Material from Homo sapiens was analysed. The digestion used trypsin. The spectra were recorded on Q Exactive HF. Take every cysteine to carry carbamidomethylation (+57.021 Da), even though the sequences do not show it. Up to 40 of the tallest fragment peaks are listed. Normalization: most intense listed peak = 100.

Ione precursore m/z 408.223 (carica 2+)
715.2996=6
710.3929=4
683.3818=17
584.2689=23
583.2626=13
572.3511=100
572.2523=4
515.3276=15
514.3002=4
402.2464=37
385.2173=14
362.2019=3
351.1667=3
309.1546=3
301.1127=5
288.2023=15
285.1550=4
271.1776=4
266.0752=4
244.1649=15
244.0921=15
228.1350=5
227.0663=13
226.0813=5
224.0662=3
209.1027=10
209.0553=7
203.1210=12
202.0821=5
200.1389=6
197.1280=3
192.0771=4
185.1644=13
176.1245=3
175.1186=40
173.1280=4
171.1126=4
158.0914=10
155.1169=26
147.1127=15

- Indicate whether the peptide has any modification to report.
  No.

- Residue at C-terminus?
  That is arginine (R).

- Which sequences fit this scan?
  DQGINIR
Reliability: 0.99

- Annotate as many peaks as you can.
  158.09 y1-NH3, 171.11 GI internal, 175.12 y1, 200.14 IN-CO internal, 226.08 b2-H2O, 227.07 b2-NH3, 228.14 IN internal, 244.09 b2, 271.18 y2-NH3, 285.16 GIN internal, 288.20 y2, 301.11 b3, 385.22 y3-NH3, 402.25 y3, 515.33 y4, 572.35 y5, 683.38 y6-NH3

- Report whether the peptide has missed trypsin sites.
  Count: 0.

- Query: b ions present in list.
  b2 and b3.

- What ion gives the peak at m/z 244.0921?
  For m/z 244.0921, the assignment is b2: the first 2 residues (DQ), charge 1+.

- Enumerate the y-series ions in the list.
  y1, y2, y3, y4 and y5.